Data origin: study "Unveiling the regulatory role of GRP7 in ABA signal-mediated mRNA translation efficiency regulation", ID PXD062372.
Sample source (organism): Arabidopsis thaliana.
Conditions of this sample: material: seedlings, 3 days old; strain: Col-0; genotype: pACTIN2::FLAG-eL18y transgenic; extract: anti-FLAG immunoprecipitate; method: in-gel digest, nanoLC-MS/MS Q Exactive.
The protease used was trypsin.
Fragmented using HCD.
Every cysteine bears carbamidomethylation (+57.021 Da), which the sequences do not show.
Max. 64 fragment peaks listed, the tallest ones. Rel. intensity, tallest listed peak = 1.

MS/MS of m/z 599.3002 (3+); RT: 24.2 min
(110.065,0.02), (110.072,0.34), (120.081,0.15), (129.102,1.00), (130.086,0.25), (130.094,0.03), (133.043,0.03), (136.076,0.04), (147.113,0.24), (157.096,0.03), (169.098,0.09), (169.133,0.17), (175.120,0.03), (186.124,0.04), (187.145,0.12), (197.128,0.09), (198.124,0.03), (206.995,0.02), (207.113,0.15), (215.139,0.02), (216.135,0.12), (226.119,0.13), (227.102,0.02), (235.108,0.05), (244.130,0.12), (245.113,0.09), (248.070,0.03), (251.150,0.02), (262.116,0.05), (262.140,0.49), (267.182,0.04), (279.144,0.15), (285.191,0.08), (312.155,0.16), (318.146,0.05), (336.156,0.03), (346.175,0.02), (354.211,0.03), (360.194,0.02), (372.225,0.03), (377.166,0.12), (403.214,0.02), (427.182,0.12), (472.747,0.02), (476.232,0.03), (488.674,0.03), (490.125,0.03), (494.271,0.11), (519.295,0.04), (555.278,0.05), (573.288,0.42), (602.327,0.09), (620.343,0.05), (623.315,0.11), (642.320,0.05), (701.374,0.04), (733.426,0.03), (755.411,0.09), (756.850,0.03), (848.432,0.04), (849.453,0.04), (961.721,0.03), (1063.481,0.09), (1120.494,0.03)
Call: KGVSFTIDCSKPVDDK
Conf.: 0.99
Alternative assignments: none found
PTMs: only the fixed ones
Elemental formula: C77H126N20O27S
Theoretical neutral mass: 1794.8822 Da
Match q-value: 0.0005
Order not shown by the fragments: K1-G2, D8-S10
Identified fragments:
  120.081 Imm-F
  129.102 y1-H2O
  130.086 y1-NH3
  133.043 Imm-C(cam)
  147.113 y1
  157.096 int GV
  169.098 b2-NH3
  169.133 int PV-CO
  186.124 b2
  187.145 int TI-CO
  197.128 int PV
  198.124 int SK-H2O
  207.113 int SF-CO
  215.139 int TI
  216.135 int SK
  235.108 int SF
  244.130 y2-H2O
  245.113 y2-NH3
  248.070 int CS
  262.140 y2
  267.182 b3-H2O
  285.191 b3
  312.155 int PVD
  318.146 int SFT-H2O
  336.156 int SFT
  354.211 b4-H2O
  372.225 b4
  377.166 y3
  427.182 int PVDD
  476.232 y4
  519.295 b5
  555.278 y5-H2O
  573.288 y5
  602.327 b6-H2O
  620.343 b6
  701.374 y6
  733.426 b7
  1063.481 y9